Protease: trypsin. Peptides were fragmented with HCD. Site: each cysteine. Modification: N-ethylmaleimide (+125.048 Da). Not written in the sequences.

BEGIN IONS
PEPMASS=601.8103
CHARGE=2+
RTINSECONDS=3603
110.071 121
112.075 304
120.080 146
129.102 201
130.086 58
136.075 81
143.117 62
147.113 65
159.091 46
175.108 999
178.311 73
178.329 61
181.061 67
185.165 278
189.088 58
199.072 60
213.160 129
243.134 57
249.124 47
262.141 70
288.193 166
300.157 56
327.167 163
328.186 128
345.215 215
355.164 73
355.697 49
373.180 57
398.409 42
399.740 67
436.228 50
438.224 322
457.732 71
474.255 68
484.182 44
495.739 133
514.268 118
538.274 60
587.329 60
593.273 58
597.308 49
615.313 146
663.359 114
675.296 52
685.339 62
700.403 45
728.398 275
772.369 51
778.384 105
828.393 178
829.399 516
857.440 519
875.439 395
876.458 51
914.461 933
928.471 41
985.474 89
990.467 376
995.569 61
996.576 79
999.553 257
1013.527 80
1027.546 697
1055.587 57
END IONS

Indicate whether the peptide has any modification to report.
No, none.

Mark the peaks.
436.228 = y4 | 663.359 = y7 +GGL | 778.384 = y8 +D | 875.439 = y9 +P | 438.224 = y9(2+) | 990.467 = y10 +D | 495.739 = y10(2+) | 213.160 = b2 +VI | 328.186 = b3 +D | 914.461 = b9 | 857.440 = y9-18 | 185.165 = a2 | 120.080 = immonium F

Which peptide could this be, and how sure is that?
VIDPDGGLFGGR
P(correct): 0.99
Could also be: none in contention

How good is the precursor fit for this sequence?
Referenced to the computed m/z of 601.8118, the error is -2.6 ppm.